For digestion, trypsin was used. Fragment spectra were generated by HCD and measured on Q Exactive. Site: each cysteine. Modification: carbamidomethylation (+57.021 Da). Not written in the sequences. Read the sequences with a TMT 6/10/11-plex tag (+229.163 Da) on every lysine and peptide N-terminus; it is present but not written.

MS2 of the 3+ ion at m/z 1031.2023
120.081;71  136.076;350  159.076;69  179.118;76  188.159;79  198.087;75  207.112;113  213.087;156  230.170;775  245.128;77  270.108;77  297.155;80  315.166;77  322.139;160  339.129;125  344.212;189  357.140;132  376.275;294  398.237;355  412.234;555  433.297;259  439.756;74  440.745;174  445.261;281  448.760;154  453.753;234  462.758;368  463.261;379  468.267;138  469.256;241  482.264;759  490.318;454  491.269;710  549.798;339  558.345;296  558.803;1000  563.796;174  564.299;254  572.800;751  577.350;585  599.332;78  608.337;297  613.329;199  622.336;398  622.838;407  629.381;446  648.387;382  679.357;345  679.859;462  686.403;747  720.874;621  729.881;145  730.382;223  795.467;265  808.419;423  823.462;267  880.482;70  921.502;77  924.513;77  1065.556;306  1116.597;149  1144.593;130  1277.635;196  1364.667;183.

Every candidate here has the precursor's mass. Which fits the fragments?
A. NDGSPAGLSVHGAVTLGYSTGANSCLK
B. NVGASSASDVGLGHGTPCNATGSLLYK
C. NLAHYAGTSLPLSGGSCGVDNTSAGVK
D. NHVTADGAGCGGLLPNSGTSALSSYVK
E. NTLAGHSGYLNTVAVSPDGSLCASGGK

The answer is NTLAGHSGYLNTVAVSPDGSLCASGGK, option E. Count the b and y ions that match: 3 for A, 2 for B, 4 for C, 2 for D and 20 for E.

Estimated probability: 0.95
Explained peaks: {"Y immonium": 136.076, "internal-AS": 159.076, "internal-PD": 213.087, "whole tag": 230.170, "internal-PDG": 270.108, "internal-NTV-H2O": 297.155, "internal-NTV": 315.166, "b(1)": 344.212, "internal-SPDG": 357.140, "y(1)": 376.275, "b(6)(2+)": 412.234, "y(2)": 433.297, "b(2)": 445.261, "y(3)": 490.318, "b(3)": 558.345, "y(4)": 577.350, "b(10)-H2O(2+)": 613.329, "b(10)(2+)": 622.336, "b(10)(2+) isotope": 622.838, "b(4)": 629.381, "y(5)": 648.387, "b(11)(2+)": 679.357, "b(11)(2+) isotope": 679.859, "b(5)": 686.403, "b(12)-H2O(2+)": 720.874, "b(12)(2+)": 729.881, "b(12)(2+) isotope": 730.382, "a(6)": 795.467, "y(6)": 808.419, "b(6)": 823.462, "y(7)": 921.502, "y(9)": 1065.556, "y(11)": 1277.635, "y(12)": 1364.667}